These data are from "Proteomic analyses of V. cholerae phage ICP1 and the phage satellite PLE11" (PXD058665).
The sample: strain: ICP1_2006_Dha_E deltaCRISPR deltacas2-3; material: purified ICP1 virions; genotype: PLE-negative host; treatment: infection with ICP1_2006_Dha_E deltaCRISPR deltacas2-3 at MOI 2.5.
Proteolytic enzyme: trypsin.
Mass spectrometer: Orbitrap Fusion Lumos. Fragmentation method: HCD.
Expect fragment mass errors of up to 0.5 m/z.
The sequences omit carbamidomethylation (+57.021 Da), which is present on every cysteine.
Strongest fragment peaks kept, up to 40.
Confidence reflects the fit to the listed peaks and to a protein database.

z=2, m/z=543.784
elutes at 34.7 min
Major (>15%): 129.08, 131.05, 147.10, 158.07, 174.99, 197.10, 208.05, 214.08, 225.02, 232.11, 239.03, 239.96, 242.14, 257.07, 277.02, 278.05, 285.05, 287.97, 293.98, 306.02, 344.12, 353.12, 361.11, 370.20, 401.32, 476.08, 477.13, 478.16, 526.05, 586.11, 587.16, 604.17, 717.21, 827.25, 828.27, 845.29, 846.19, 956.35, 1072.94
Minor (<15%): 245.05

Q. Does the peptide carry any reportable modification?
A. No, there is none to report.

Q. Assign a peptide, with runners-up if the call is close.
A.
#1 LQQLQDEGR (secure)

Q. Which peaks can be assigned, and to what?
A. 361.11: y3 | 845.29: y7 | 242.14: b2 | 717.21: y6 | 214.08: a2 | 232.11: y2 | 476.08: y4 | 604.17: y5 | 225.02: b2-NH3 | 353.12: b3-NH3 | 158.07: y1-NH3 | 827.25: y7-H2O or a7 | 174.99: y1 | 956.35: y8-NH3 | 239.03: y4++ | 370.20: b3 | 846.19: y7 isotope | 478.16: y8-H2O++ | 477.13: y4 isotope | 586.11: y5-H2O | 344.12: y3-NH3